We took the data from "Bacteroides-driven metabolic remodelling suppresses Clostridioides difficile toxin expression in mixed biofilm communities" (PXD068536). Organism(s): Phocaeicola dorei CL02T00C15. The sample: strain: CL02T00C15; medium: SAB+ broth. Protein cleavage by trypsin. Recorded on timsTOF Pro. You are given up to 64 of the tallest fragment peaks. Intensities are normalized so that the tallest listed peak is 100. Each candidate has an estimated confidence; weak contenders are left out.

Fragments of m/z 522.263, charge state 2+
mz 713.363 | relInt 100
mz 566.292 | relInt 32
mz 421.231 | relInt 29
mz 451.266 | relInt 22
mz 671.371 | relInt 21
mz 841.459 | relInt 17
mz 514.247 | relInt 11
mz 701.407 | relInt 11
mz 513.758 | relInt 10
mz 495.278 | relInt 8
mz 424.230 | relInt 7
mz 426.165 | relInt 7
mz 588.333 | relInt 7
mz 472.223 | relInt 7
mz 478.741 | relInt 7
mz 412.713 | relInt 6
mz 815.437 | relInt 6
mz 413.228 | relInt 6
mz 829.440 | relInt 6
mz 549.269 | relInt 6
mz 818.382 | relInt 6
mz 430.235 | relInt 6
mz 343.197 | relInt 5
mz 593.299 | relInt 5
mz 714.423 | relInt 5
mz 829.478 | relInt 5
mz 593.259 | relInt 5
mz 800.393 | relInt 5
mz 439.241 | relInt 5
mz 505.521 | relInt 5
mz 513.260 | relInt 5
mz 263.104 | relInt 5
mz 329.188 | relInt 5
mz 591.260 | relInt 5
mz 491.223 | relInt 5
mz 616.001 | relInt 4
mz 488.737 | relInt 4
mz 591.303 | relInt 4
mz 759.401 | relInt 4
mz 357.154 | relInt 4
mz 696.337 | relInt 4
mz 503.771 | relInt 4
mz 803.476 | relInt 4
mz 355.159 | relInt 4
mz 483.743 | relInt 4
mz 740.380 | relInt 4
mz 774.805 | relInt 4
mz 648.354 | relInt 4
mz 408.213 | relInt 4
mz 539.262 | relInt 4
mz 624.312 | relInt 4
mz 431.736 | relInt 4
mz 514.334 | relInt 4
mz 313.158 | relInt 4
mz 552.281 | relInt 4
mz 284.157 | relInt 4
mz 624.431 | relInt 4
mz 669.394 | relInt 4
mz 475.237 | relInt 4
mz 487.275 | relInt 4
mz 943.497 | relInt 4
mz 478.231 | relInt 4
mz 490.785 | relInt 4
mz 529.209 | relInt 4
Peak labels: 451.266 (y3), 566.292 (y4), 713.363 (y5), 841.459 (y6), 421.231 (y6++), 478.741 (y7++), 478.231 (b4), 593.259 (b5), 549.269 (y4-NH3), 696.337 (y5-NH3), 412.713 (y6-NH3++), 513.260 (prec-H2O++), 513.758 (prec-NH3++), 263.104 (int FD), 426.165 (int FDY)
Best match: SDKFDYLR
Estimated confidence: almost certain
Calculated mass: 1042.5084 Da | Backbone bonds with an ion: 5 of 7 | Measured neutral mass: 1042.511 Da